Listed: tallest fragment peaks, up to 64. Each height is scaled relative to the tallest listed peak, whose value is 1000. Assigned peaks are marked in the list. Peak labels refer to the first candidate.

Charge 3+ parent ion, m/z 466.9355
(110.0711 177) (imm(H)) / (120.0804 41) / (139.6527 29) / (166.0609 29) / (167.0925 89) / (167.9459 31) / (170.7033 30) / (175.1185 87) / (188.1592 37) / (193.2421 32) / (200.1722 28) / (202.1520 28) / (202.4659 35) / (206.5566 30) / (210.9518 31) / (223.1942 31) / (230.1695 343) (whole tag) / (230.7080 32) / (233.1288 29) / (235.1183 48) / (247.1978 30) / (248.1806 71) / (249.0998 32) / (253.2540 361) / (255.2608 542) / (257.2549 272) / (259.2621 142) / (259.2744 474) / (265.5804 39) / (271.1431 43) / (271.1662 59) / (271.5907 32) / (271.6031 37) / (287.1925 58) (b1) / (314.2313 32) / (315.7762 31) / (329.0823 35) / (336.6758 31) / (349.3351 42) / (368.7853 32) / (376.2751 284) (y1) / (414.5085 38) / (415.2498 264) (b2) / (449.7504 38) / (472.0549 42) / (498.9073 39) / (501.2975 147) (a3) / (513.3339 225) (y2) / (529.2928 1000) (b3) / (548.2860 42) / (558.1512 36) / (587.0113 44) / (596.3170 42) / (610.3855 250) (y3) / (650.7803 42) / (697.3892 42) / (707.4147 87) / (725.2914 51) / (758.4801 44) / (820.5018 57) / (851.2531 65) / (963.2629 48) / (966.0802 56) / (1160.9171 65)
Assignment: (tmt)-GQNPYPHK(tmt) (0.95)
Molecular formula: C58[13C]8H101N15[15N]2O16
Calculated mass: 1397.7821 Da
Error: +1.8 ppm
Share of listed intensity explained: 41%
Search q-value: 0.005
Neutral mass: 1397.785 Da

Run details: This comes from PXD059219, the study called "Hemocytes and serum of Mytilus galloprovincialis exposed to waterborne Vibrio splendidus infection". The biological material was derived from Mytilus galloprovincialis. Sample conditions: run type: fraction series; material: hemocytes; tmt mix: 5 control and 5 Vibrio splendidus infected pools; fraction: high pH fraction 5. The proteins were cleaved with trypsin. The instrument used was LTQ Orbitrap Elite.